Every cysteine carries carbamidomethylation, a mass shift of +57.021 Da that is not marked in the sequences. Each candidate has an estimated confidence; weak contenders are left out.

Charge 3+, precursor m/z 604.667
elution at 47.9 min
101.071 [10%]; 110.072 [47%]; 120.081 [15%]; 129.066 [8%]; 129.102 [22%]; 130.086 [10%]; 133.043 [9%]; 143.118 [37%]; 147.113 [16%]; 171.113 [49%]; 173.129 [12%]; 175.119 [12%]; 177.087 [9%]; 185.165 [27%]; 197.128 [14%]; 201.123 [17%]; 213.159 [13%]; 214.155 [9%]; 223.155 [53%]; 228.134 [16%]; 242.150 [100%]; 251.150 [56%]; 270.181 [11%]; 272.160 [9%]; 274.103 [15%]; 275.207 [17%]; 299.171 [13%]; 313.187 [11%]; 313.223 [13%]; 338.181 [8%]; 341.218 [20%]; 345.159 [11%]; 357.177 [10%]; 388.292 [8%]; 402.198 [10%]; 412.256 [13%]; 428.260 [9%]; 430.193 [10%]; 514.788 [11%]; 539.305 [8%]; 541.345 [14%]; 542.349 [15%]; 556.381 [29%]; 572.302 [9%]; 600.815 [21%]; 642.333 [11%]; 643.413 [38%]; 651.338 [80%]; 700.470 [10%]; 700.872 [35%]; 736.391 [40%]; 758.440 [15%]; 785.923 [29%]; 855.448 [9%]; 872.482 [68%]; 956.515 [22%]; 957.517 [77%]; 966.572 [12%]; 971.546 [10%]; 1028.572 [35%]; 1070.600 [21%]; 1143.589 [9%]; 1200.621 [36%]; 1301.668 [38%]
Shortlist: {"GAIVAVTGDGVNDSPALKK": "very strong"}
Theoretical neutral mass: 1810.9789 Da; Matched intensity: 65%; Bond coverage: 16 of 18; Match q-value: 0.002; Observed mass: 1810.979 Da; Cleavage: one end was not made by the enzyme; Residues whose order the peaks leave open: G1-A2, P15-A16
Matched peaks: 242.150 [b3] | 651.338 [y13++] | 872.482 [y8] | 171.113 [internal VA] | 736.391 [y15++] | 643.413 [y6] | 1301.668 [y13] | 143.118 [internal VA-CO] | 1200.621 [y12] | 700.872 [y14++] | 1028.572 [y10] | 556.381 [y5] | 785.923 [y16++] | 185.165 [internal IV-CO] | 129.102 [y1-H2O] | 600.815 [y12++] | 341.218 [b4] | 275.207 [y2] | 201.123 [internal VT] | 147.113 [y1] | 274.103 [internal TGD] | 758.440 [y7] | 213.159 [internal IV] | 412.256 [b5] | 313.223 [a4] | 173.129 [internal VT-CO] | 270.181 [y5-NH3++] | 642.333 [y13-H2O++] | 514.788 [y10++] | 971.546 [y9] | 130.086 [y1-NH3] | 101.071 [a2] | 272.160 [internal AVT] | 214.155 [a3] | 1143.589 [y11] | 572.302 [y11++] | 388.292 [y3] | 129.066 [b2]

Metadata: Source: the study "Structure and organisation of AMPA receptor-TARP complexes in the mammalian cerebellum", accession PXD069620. Organism of origin: Sus scrofa domesticus. Sample conditions: material: cerebellar synaptosome AMPA receptor complexes; treatment: GluA4 nanobody (Nb74) pull-down. Proteolysis: trypsin. Run on Q Exactive Plus, fragmented with HCD.